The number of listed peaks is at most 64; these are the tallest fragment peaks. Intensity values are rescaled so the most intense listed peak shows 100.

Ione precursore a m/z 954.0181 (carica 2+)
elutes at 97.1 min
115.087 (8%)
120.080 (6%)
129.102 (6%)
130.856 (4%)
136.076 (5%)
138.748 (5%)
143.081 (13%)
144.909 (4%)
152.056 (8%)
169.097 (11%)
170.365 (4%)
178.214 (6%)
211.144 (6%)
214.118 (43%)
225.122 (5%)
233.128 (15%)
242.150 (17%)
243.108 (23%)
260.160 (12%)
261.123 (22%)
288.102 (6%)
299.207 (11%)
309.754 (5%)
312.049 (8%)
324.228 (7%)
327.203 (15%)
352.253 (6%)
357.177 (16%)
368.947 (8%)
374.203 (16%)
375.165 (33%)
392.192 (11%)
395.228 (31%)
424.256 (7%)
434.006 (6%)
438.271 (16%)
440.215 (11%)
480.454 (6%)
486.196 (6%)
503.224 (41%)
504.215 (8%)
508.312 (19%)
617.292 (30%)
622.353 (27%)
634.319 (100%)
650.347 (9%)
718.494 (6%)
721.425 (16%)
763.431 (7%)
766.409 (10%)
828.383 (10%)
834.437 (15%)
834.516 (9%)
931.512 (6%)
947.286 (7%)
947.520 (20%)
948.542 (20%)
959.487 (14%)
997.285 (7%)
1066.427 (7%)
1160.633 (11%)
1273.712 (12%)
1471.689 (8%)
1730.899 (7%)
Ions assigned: y2 260.160 | y3 374.203 | y5 634.319 | y8 959.487 | b2 143.081 | b3 214.118 | b4 327.203 | b5 424.256 | b8 721.425 | b9 834.516 | b10 948.542 | b12 1160.633 | b13 1273.712 | y2-H2O 242.150 | y3-NH3 357.177 | y5-NH3 617.292 | a2 115.087 | a4 299.207 | internal LP 211.144 | internal PY-CO 233.128 | internal NQ 243.108 | internal PY 261.123 | internal PIL 324.228 | internal PYN 375.165 | internal LPSP 395.228 | internal PILN 438.271 | internal LNPD 440.215 | internal PYNQ 503.224 | internal PSPIL 508.312 | internal PSPILN 622.353 | internal PILNPD 650.347 | imm Y 136.076
Best hit: AAALPSPILNPDIPYNQL
Probability: 0.99
Modifications: none; Elemental formula: C88H139N21O26; Error: +0.9 ppm; Bonds covered: 11 of 17; Protein's organism: Homo sapiens; Precursor neutral mass: 1906.022 Da; Order not fixed by the main ion series: S6-I8, P11-D12, P14-Y15, Q17-L18

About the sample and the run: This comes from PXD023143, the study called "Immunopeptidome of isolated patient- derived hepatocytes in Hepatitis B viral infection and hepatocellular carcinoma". This sample is of Homo sapiens origin. Experimental condition: extract: HLA-I bound peptides (immunoprecipitation). Digestion enzyme: none used. The spectra come from Orbitrap Fusion Lumos, and fragmentation was by HCD.